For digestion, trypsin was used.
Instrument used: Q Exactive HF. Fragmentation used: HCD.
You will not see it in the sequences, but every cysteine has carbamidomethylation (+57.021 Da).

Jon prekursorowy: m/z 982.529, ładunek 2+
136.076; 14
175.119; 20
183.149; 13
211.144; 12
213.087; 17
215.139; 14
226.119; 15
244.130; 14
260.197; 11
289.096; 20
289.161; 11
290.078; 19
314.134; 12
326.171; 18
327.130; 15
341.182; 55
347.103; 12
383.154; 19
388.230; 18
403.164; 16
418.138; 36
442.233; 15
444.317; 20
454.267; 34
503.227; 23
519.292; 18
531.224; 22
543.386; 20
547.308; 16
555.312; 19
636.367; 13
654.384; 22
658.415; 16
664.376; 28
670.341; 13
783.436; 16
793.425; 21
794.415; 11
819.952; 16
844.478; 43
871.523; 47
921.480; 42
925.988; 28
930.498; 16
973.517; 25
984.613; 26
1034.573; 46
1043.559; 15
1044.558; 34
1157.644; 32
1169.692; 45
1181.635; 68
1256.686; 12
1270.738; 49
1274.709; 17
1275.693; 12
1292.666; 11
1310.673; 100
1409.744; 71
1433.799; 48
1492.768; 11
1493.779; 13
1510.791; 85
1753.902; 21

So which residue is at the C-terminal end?
Arginine (R)

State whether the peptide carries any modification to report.
No modifications to list.

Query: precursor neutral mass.
With 1.00728 as the proton mass, (m/z − 1.00728) × 2 = 1963.043 Da.

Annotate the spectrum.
[(175.119, "y1 +R"), (289.161, "y2 +N"), (388.230, "y3 +V"), (664.376, "y5 +YI"), (793.425, "y6 +E"), (921.480, "y7 +Q"), (1034.573, "y8 +L"), (1181.635, "y9 +F"), (1310.673, "y10 +E"), (1409.744, "y11 +V"), (1510.791, "y12 +T"), (819.952, "y13^2 +K"), (1753.902, "y14 +D"), (925.988, "y15^2 +P"), (211.144, "b2 +LP"), (326.171, "b3 +D"), (454.267, "b4 +K"), (555.312, "b5 +T"), (654.384, "b6 +V"), (783.436, "b7 +E"), (930.498, "b8 +F"), (1292.666, "y10-H2O"), (1492.768, "y12-H2O"), (1493.779, "y12-NH3"), (636.367, "b6-H2O"), (183.149, "a2"), (973.517, "p-H2O^2"), (213.087, "internal-PD"), (244.130, "internal-DK"), (341.182, "internal-PDK"), (442.233, "internal-PDKT"), (670.341, "internal-PDKTVE"), (136.076, "immonium Y")]

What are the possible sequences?
LPDKTVEFLQEYIVNR, probability 0.99

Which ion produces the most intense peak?
Peak m/z 1310.673 -> y10: the last 10 residues (EFLQEYIVNR), charge 1+.

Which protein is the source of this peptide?
A-kinase anchor protein 8 (AKAP8, O43823), residues 425 to 440.